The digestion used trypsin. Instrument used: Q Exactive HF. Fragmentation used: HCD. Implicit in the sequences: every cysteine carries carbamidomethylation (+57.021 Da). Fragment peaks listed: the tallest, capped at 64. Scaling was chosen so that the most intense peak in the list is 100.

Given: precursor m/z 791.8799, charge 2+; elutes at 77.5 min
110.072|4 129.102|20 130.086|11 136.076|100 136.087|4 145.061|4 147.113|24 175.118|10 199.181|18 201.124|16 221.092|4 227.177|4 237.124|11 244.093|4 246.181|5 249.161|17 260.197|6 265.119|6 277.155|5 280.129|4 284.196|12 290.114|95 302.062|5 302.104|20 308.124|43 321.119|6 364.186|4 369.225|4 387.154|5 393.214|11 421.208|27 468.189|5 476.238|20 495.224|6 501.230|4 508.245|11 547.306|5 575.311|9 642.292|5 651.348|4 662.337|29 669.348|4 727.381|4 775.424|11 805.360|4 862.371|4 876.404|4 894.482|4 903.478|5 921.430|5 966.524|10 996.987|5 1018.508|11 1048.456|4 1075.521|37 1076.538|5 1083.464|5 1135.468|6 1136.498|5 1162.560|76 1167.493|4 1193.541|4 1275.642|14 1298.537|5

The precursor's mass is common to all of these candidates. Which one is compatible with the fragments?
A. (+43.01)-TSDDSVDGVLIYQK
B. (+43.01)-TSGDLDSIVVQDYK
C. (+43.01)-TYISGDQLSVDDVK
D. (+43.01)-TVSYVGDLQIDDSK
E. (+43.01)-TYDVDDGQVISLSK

The answer is C.

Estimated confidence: 0.85
Explained peaks:
147.113  y1
246.181  y2
476.238  y4
662.337  y6
775.424  y7
903.478  y8
1018.508  y9
1075.521  y10
1162.560  y11
1275.642  y12
145.061  b1
308.124  b2
421.208  b3
508.245  b4
921.430  b8
129.102  y1-H2O
130.086  y1-NH3
290.114  b2-H2O
280.129  a2
393.214  a3
201.124  IS internal
244.093  DQ internal
249.161  YI-CO internal
277.155  YI internal
364.186  YIS internal
136.076  immonium Y